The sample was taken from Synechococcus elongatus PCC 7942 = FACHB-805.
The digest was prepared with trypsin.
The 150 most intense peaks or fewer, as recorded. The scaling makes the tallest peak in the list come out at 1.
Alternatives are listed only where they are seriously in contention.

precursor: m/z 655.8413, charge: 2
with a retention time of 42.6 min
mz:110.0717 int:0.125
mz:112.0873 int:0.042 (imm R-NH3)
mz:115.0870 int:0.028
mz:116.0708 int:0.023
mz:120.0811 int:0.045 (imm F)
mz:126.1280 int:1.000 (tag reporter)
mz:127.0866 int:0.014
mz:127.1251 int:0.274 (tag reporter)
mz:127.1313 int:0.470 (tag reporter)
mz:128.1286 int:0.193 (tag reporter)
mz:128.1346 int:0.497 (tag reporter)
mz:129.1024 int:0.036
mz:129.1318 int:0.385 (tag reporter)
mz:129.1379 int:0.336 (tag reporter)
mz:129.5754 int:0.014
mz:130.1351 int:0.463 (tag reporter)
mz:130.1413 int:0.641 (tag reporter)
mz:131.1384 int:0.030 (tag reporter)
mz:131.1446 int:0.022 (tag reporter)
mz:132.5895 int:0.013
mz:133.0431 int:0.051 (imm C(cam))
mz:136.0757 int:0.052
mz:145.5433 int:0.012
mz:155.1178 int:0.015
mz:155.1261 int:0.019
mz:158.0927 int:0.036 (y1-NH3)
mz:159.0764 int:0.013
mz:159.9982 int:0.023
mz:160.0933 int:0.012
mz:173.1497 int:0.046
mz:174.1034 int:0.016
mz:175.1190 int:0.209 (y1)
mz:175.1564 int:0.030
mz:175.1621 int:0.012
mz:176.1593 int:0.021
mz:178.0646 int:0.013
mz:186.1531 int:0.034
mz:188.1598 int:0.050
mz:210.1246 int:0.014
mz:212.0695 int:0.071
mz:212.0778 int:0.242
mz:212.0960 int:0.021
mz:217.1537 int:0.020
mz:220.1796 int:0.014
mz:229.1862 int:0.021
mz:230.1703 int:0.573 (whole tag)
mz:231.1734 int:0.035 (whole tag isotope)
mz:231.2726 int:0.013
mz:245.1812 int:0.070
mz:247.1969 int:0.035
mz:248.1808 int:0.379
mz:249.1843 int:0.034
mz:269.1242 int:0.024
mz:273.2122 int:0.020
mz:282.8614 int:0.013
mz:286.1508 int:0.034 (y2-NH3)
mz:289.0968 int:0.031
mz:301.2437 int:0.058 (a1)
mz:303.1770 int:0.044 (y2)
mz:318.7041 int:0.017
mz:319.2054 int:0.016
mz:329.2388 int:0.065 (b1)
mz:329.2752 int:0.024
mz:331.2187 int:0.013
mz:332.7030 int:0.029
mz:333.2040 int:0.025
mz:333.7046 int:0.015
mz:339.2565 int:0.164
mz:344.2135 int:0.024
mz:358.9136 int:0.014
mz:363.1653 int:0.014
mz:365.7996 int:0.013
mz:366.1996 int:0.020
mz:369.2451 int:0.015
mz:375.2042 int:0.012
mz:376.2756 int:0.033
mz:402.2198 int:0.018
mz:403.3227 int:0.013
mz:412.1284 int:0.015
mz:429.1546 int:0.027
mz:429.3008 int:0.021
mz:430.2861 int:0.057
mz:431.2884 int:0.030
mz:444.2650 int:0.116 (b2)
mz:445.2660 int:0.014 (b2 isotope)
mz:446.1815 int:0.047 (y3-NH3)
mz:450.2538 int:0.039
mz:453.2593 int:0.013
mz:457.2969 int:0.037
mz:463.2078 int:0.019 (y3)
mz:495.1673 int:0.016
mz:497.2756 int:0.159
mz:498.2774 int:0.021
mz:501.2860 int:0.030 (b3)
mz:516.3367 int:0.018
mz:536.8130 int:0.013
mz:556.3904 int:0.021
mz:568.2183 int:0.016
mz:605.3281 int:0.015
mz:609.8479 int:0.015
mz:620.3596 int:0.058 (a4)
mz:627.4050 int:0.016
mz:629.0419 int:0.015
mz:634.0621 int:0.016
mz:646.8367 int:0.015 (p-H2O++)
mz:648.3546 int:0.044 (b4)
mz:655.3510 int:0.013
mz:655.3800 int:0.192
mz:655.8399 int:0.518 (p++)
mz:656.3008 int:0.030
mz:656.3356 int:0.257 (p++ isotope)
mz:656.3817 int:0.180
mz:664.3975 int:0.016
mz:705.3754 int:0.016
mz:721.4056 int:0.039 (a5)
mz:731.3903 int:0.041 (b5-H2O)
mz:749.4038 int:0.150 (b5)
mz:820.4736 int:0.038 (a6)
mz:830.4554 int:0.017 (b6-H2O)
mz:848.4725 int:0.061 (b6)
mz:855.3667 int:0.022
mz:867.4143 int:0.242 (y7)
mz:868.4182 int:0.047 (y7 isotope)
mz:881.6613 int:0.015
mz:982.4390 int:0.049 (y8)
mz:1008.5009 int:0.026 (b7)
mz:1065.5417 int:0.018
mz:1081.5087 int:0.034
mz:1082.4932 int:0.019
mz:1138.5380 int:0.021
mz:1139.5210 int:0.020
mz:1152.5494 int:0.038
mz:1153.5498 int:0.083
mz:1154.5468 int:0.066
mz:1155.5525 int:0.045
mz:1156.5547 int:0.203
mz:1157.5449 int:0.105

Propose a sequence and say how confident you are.
[TMT6plex]-VDGFTVC[Carbamidomethyl]QR - 99%

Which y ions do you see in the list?
y1, y2, y3, y7 and y8.